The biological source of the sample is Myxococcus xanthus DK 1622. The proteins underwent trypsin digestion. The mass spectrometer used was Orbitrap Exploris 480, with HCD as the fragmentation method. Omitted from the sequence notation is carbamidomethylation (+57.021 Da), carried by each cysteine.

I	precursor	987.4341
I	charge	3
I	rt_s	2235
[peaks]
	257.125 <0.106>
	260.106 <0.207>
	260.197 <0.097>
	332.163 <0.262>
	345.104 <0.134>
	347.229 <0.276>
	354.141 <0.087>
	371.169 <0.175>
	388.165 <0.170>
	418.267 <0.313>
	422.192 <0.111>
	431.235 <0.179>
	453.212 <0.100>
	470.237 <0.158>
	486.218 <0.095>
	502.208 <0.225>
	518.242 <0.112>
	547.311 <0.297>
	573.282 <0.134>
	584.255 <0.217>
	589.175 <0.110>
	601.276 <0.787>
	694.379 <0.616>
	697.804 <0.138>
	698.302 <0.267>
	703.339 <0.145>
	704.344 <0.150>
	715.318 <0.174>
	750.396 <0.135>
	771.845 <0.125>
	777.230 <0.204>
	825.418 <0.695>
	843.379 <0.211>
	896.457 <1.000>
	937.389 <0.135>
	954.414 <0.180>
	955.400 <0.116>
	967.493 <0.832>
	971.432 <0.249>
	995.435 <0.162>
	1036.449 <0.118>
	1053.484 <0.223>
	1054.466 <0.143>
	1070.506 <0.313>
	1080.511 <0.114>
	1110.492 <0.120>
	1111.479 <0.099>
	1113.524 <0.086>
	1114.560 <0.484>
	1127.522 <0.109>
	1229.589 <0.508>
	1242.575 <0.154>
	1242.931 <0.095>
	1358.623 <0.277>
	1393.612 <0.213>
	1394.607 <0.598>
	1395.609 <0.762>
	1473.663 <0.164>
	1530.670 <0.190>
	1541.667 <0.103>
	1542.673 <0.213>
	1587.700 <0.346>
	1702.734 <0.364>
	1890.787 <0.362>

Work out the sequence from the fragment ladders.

From precursor m/z 987.4341 and charge 3+, the neutral mass comes to 2959.280 Da.

y fragments, read from the C-terminus, starting with one water and one proton (19.018):
y2 260.197: +241.179 = a mass that would fit K + L/I
y3 347.229: +87.032 = S
y4 418.267: +71.038 = A
y5 547.311: +129.044 = E
y6 694.379: +147.068 = F
y7 825.418: +131.039 = M
y8 896.457: +71.039 = A
y9 967.493: +71.036 = A
y10 1114.560: +147.067 = F
y11 1229.589: +115.029 = D
y12 1358.623: +129.034 = E
y13 1473.663: +115.040 = D
y14 1530.670: +57.007 = G
y15 1587.700: +57.030 = G
y16 1702.734: +115.034 = D
y18 1890.787: +188.053 = a mass that would fit G + M
From: last y ion; to: whole peptide (MH+); difference: 1069.50 = a stretch of undetermined residues

We read the b series from the N-terminus, starting from a proton (1.007):
b2 260.106: +259.099 = a mass that would fit C(+57.02) + V, or M + Q
b3 388.165: +128.059 = Q
b4 502.208: +114.043 = N
b5 601.276: +99.068 = V
b6 715.318: +114.042 = N
b7 843.379: +128.061 = Q
b8 971.432: +128.053 = Q
b9 1070.506: +99.074 = V
b10 1127.522: +57.016 = G

b 1127.522 plus y 1702.734 differs from the neutral mass plus two protons by 131.04 = M

Sequence with mass gaps: <259.099>QNVNQQVGMDGGDEDFAAMFEAS<241.179>.

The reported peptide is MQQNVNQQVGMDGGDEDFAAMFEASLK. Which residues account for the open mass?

259.099 Da is MQ, whose residues add up to 259.099.
241.179 Da is LK, whose residues add up to 241.179.
Its calculated mass is 2959.279 Da, and the precursor gives 2959.280.

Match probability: 99%
Fragment assignments:
257.13	int QQ
260.11	b2
260.20	y2
345.10	int DGGD
347.23	y3
371.17	int QQN
388.17	b3
418.27	y4
470.24	int QQNV
502.21	b4
547.31	y5
573.28	a5
584.26	b5-NH3
601.28	b5
694.38	y6
715.32	b6
825.42	y7
843.38	b7
896.46	y8
937.39	y18-NH3++
954.41	b8-NH3
967.49	y9
971.43	b8
995.44	y19++
1053.48	b9-NH3
1070.51	b9
1110.49	b10-NH3
1114.56	y10
1127.52	b10
1229.59	y11
1358.62	y12
1473.66	y13
1530.67	y14
1587.70	y15
1702.73	y16
1890.79	y18